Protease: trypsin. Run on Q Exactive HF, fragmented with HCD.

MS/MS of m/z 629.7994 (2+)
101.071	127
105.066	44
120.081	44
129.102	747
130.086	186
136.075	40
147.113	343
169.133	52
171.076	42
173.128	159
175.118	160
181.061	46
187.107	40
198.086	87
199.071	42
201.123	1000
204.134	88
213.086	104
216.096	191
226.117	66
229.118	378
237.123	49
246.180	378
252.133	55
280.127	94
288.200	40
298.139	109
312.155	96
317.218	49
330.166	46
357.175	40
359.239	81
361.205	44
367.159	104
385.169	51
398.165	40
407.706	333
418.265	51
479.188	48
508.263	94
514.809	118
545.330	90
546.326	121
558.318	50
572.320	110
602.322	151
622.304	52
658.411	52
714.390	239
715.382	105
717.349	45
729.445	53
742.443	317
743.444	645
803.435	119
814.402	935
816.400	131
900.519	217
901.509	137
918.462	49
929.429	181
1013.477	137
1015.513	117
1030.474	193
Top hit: DLTDPDQDALR (confidence 99%)
Modifications: none; Molecular formula: C51H83N15O22; Matched intensity: 37%; Cleavages seen: 8 of 10; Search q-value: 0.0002; Order not shown by the fragments: D1-L2, Q7-D8
Peak annotations:
101.071	127 [immonium Q]
105.066	44 [none]
120.081	44 [none]
129.102	747 [none]
130.086	186 [none]
136.075	40 [none]
147.113	343 [none]
169.133	52 [none]
171.076	42 [none]
173.128	159 [none]
175.118	160 [y1]
181.061	46 [none]
187.107	40 [none]
198.086	87 [none]
199.071	42 [none]
201.123	1000 [a2]
204.134	88 [none]
213.086	104 [none]
216.096	191 [none]
226.117	66 [none]
229.118	378 [b2]
237.123	49 [none]
246.180	378 [none]
252.133	55 [none]
280.127	94 [none]
288.200	40 [y2]
298.139	109 [none]
312.155	96 [b3-H2O]
317.218	49 [none]
330.166	46 [b3]
357.175	40 [none]
359.239	81 [y3]
361.205	44 [none]
367.159	104 [none]
385.169	51 [none]
398.165	40 [none]
407.706	333 [y7²⁺]
418.265	51 [none]
479.188	48 [none]
508.263	94 [none]
514.809	118 [none]
545.330	90 [none]
546.326	121 [none]
558.318	50 [none]
572.320	110 [none]
602.322	151 [y5]
622.304	52 [none]
658.411	52 [none]
714.390	239 [none]
715.382	105 [none]
717.349	45 [y6]
729.445	53 [none]
742.443	317 [none]
743.444	645 [none]
803.435	119 [none]
814.402	935 [y7]
816.400	131 [none]
900.519	217 [none]
901.509	137 [none]
918.462	49 [none]
929.429	181 [y8]
1013.477	137 [none]
1015.513	117 [none]
1030.474	193 [y9]